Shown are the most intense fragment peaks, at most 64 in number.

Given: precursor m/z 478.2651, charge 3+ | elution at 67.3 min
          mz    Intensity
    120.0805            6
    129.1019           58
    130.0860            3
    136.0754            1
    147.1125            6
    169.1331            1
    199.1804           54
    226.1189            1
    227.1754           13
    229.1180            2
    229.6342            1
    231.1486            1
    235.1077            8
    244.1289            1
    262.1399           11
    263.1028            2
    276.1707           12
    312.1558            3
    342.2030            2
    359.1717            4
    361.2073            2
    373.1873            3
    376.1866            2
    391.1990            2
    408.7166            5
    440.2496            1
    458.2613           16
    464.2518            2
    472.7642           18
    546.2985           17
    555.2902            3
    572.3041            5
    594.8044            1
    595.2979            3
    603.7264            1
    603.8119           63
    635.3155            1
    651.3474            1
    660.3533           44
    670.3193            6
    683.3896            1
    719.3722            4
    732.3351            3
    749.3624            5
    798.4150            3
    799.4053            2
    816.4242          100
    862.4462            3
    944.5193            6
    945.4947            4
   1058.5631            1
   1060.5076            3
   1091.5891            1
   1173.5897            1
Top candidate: LLDFKPFNPVDK (very high)
PTMs: none
Elemental formula: C69H105N15O18
Calculated monoisotopic mass: 1431.7762 Da
Share of listed intensity explained: 94%
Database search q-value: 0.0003
Neutral mass: 1431.773 Da
Order not fixed by the main ion series: none
Peak annotations: 147.11 y1 +K | 262.14 y2 +D | 361.21 y3 +V | 458.26 y4 +P | 229.63 y4(2+) | 572.30 y5 +N | 719.37 y6 +F | 816.42 y7 +P | 408.72 y7(2+) | 944.52 y8 +K | 472.76 y8(2+) | 1091.59 y9 +F | 546.30 y9(2+) | 603.81 y10(2+) +D | 660.35 y11(2+) +L | 227.18 b2 +LL | 342.20 b3 +D | 129.10 y1-H2O | 130.09 y1-NH3 | 244.13 y2-H2O | 440.25 y4-H2O | 798.42 y7-H2O | 799.41 y7-NH3 | 464.25 y8-NH3(2+) | 594.80 y10-H2O(2+) | 595.30 y10-NH3(2+) | 651.35 y11-H2O(2+) | 199.18 a2 | 229.12 internal LD | 235.11 internal DF-CO | 263.10 internal DF | 276.17 internal FK | 312.16 internal PVD | 359.17 internal PFN | 376.19 internal LDF | 391.20 internal DFK | 555.29 internal PFNPV | 670.32 internal PFNPVD | 120.08 immonium F

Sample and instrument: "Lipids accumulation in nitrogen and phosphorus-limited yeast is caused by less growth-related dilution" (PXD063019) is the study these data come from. The study covers Yarrowia lipolytica and Rhodotorula toruloides. Recorded for this sample: strain: IFO0880; material: cells; method: label-free data-dependent acquisition, Orbitrap Fusion Lumos. Digestion of the proteins employed trypsin. Peptide fragmentation: HCD.